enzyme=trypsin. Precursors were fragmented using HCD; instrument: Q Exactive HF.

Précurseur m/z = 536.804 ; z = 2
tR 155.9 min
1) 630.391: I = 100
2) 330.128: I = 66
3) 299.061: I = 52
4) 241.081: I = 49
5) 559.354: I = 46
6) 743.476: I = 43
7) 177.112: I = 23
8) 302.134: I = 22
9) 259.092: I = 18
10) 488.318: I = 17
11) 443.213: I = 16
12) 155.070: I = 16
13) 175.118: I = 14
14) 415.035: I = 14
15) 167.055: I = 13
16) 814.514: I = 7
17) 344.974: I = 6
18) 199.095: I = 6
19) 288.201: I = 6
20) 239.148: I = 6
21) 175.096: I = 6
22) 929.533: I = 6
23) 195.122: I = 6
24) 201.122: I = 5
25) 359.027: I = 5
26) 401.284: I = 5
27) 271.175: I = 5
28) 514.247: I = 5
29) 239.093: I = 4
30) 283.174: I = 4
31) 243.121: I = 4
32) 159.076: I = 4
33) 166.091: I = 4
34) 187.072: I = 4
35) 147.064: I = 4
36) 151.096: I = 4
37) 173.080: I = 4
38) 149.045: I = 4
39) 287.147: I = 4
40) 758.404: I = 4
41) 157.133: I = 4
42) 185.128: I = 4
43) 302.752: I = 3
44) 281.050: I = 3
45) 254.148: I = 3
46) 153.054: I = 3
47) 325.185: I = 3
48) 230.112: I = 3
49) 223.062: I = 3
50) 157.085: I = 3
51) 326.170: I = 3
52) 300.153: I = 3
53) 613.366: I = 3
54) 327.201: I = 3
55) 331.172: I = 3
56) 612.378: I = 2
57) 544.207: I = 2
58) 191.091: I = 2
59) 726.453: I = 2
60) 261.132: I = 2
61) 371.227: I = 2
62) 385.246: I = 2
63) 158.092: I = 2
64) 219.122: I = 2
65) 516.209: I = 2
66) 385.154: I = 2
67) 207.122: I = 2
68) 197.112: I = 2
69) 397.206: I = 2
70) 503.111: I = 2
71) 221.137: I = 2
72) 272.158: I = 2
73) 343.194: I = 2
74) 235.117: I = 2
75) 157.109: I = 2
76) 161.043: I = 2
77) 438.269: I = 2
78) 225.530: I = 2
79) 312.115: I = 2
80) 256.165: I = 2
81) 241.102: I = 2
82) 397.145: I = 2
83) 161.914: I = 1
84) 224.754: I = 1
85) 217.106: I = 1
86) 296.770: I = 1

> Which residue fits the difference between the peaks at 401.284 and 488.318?
The observed gap, 87.034, agrees with the residue mass of serine (S), 87.032.

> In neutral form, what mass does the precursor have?
Result 1071.593 Da; calc: (m/z − 1.00728) × 2.

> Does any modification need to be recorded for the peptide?
Yes, report acetylation on the N-terminus.

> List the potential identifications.
[Acetyl]-TDALAASLLR (99%)

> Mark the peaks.
175.118	y1+
288.201	y2+
401.284	y3+
488.318	y4+
559.354	y5+
630.391	y6+
743.476	y7+
814.514	y8+
929.533	y9+
259.092	b2+
330.128	b3+
443.213	b4+
514.247	b5+
157.109	y1-H2O+
158.092	y1-NH3+
271.175	y2-NH3+
612.378	y6-H2O+
613.366	y6-NH3+
726.453	y7-NH3+
241.081	b2-H2O+
312.115	b3-H2O+
302.134	a3+
157.133	AL-CO internal
159.076	AS internal
185.128	AL internal
187.072	DA internal
201.122	SL internal
230.112	AAS internal
254.148	ASL-H2O internal
256.165	ALA internal
272.158	ASL internal
300.153	DAL internal
327.201	ALAA internal
343.194	LAAS internal
385.246	ASLL internal

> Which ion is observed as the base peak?
Ion y6+ is the peak at m/z 630.391: the last 6 residues (AASLLR), charge 1+.